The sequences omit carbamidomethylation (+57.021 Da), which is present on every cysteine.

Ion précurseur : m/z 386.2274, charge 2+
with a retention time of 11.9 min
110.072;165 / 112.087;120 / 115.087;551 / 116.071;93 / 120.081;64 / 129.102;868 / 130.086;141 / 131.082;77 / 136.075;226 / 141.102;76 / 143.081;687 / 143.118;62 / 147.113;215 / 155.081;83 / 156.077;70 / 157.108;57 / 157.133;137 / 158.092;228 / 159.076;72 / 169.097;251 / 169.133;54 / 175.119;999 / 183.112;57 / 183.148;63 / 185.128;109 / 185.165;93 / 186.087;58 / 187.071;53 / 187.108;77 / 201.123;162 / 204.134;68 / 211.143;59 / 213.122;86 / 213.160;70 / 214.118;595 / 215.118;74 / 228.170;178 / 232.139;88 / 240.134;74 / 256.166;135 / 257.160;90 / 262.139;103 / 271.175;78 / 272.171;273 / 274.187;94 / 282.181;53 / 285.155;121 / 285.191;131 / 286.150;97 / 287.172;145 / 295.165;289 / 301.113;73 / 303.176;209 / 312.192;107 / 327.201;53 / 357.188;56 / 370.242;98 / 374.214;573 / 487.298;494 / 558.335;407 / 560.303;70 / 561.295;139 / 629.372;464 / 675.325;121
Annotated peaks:
175.119: y1+ +R
232.139: y2+ +G
303.176: y3+ +A
374.214: y4+ +A
487.298: y5+ +L
558.335: y6+ +A
629.372: y7+ +A
143.081: b2+ +AA
214.118: b3+ +A
285.155: b4+ +A
157.108: y1-H2O+
158.092: y1-NH3+
286.150: y3-NH3+
357.188: y4-NH3+
115.087: a2+
257.160: a4+
157.133: int. AL-CO
185.128: int. AL
256.166: int. AAL
327.201: int. AAAL
112.087: R-NH3 immonium
Peptide: AAAALAAGR
Estimated confidence: confident, 99%
Also possible: n/a
Elemental formula: C32H58N12O10
Precursor error: +0.5 ppm
Share of listed intensity explained: 53%
Bonds covered: 7 of 8
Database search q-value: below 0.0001
Residues the ladder does not order: none

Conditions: The protease used was trypsin. Measured on Q Exactive (HCD).